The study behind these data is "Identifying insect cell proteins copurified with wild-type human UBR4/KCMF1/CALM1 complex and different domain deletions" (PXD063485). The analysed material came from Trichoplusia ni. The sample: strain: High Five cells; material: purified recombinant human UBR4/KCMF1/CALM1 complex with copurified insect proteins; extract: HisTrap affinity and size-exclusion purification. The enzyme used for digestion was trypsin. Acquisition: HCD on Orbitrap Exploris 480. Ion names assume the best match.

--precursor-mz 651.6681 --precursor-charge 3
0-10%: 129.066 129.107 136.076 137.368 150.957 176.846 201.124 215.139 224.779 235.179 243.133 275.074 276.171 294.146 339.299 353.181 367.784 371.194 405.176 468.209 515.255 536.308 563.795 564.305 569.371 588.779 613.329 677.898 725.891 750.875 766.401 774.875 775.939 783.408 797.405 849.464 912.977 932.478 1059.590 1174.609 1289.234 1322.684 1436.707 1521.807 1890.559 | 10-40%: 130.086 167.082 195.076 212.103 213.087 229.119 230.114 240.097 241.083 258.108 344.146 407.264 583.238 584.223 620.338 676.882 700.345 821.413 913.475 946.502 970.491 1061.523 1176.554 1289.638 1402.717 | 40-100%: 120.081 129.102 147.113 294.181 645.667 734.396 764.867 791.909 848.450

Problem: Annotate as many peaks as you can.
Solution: y1 147.113, y2 294.181, y3 407.264, y4 536.308, y6 766.401, y8 970.491, y9^2 563.795, y10^2 620.338, y11^2 676.882, y12^2 734.396, y13^2 791.909, y14^2 848.450, y15^2 912.977, b2 258.108, b3 371.194, y1-H2O 129.102, y1-NH3 130.086, y2-H2O 276.171, b2-H2O 240.097, b2-NH3 241.083, b3-H2O 353.181, b4-H2O 468.209, b5-H2O 583.238, b5-NH3 584.223, b12-H2O^2 700.345, b13-H2O^2 764.867, b14-H2O^2 821.413, a2 230.114, prec-H2O^3 645.667, int(LD-CO) 201.124, int(EL-CO) 215.139, int(LD) 229.119, int(EL) 243.133, int(LDD) 344.146, Imm-F 120.081, y15^2 13C 913.475

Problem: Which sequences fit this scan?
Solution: QELDDILRFGTEELFK
P(correct): 99%